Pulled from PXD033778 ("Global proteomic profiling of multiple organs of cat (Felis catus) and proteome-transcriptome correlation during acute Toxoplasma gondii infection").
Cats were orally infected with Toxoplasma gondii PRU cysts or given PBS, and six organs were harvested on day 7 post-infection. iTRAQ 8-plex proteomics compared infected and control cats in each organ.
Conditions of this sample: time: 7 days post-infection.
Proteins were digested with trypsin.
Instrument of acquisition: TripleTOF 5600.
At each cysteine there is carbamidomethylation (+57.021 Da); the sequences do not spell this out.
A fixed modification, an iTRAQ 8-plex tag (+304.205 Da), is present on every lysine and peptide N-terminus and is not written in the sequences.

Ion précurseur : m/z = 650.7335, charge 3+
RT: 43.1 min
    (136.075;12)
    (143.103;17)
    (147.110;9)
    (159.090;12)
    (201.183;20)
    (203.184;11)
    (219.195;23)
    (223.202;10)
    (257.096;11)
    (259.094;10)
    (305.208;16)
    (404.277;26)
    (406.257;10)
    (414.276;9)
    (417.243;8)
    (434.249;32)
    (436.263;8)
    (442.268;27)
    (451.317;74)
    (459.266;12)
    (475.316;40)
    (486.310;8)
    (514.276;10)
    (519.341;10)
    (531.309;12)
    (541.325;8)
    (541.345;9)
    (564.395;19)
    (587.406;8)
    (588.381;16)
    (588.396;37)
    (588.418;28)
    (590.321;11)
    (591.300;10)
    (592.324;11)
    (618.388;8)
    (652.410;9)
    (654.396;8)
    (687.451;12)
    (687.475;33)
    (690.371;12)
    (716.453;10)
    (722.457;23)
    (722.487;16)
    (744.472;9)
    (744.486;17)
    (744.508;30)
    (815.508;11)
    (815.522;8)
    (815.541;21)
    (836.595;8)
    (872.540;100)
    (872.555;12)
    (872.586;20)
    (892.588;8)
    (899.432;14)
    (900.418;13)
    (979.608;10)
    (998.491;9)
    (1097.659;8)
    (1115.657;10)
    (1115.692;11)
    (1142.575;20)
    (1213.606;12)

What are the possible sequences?
VAIVGAGVSGLASIK
Chance of being right: 0.90

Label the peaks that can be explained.
intact tag	305.208
b1	404.277
y1	451.317
b2	475.316
y2	564.395
b3	588.396
b4	687.475
y4	722.457
b5	744.486
b6	815.522
b7	872.555
y6	892.588
y7	979.608
b10-H2O	1097.659
b10	1115.657

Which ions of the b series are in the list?
b1, b2, b3, b4, b5, b6, b7 and b10.

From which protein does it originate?
Dimethylaniline monooxygenase [N-oxide-forming] (FMO1, A0ABI7WAA9), residues 5 to 19.